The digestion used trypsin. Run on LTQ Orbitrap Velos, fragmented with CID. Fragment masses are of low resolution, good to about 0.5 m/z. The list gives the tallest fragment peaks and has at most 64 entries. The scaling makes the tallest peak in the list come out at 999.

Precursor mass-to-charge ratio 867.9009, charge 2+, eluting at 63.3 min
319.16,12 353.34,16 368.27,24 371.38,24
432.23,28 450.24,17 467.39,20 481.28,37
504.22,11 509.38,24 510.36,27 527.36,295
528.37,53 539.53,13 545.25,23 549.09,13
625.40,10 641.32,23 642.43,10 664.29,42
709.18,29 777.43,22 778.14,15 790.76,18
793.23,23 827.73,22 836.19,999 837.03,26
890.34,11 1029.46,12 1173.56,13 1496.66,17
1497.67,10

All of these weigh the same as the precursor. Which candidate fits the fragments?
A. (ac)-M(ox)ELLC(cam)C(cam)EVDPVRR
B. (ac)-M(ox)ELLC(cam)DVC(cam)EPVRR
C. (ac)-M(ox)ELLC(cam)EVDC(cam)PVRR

A
How many b and y ions match? 7 for A, 5 for B and 5 for C.

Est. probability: 99%
Identified fragments: y4+ = 527.36, y6++ = 371.38, y11++ = 709.18, b2+ = 319.16, b3+ = 432.23, b4+ = 545.25, y4-H2O+ = 509.38, y4-NH3+ = 510.36, y4+ isotope = 528.37